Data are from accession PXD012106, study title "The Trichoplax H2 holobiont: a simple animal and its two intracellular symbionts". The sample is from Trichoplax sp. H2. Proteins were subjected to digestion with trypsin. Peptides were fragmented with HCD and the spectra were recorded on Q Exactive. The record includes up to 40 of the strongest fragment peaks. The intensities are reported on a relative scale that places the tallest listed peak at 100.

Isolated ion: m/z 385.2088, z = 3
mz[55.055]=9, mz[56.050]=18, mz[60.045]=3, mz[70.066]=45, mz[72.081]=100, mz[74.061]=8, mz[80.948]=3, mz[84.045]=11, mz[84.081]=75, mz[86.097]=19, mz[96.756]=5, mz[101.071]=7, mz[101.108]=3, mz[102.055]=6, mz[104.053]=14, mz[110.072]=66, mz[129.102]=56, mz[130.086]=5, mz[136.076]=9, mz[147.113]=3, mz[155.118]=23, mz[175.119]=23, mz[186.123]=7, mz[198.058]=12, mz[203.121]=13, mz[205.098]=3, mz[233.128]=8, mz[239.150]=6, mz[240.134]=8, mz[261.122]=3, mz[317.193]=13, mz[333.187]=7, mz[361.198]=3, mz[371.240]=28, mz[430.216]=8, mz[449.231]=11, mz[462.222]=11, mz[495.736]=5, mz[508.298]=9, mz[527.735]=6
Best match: KQPYEHPVR
Estimated probability: 0.99
Molecular formula: C52H80N16O14
Matched intensity: 63%
Precursor neutral mass: 1152.605 Da
Fragment assignments: Imm-V at 72.081 | Imm-K-NH3 at 84.081 | Imm-H at 110.072 | Imm-P at 70.066 | y3+ at 371.240 | y1+ at 175.119 | y7++ at 449.231 | Imm-E-H2O at 84.045 | Imm-Y at 136.076 | y4+ at 508.298 | internal PY-CO at 233.128 | b2-NH3+ at 240.134 | Imm-Q at 101.071 | y3++ at 186.123 | Imm-E at 102.055 | b2-H2O+ at 239.150 | internal PY at 261.122 | a1+ at 101.108